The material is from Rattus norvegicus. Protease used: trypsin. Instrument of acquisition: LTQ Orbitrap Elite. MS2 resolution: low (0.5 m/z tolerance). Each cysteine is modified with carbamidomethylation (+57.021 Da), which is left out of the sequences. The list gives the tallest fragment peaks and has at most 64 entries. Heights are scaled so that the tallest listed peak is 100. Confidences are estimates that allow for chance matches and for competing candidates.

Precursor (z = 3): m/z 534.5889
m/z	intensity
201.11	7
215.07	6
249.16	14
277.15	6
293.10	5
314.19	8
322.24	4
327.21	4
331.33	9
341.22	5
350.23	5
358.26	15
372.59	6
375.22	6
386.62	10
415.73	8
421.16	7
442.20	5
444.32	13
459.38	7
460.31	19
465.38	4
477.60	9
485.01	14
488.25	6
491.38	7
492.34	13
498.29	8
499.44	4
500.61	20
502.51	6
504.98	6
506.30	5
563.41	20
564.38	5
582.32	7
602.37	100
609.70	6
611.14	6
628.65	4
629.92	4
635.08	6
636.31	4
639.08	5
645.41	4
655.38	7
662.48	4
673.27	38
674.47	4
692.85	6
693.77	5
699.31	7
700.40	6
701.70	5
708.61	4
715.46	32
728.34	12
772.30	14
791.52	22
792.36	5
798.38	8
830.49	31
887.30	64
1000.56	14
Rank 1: YEGYCVDLAAEIAK [confident, 99%]
Chemical formula: C71H108N16O24S | Theoretical neutral mass: 1600.7443 Da | Precursor error: +0.3 ppm | Share of listed intensity explained: 59% | Backbone bonds with an ion: 10 of 13 | Protein: Glutamate receptor 2 (Gria2, P19491) | Location: 442-455 | Protein's organism: Rattus norvegicus | Precursor neutral mass: 1600.745 Da | Order taken from the database: Y1-E2, Y4-C5
Identified fragments: 201.11 [y(2)-NH3+] | 293.10 [b(2)+] | 314.19 [y(3)-NH3+] | 322.24 [a(3)+] | 331.33 [y(3)+] | 350.23 [b(3)+] | 358.26 [y(7)++] | 415.73 [y(8)++] | 444.32 [b(7)++] | 460.31 [y(4)+] | 465.38 [y(9)++] | 500.61 [b(8)++] | 602.37 [y(6)+] | 673.27 [b(5)+] | 674.47 [b(5)+ M+1] | 692.85 [b(12)++] | 715.46 [y(7)+] | 728.34 [b(13)++] | 772.30 [b(6)+] | 830.49 [y(8)+] | 887.30 [b(7)+] | 1000.56 [b(8)+]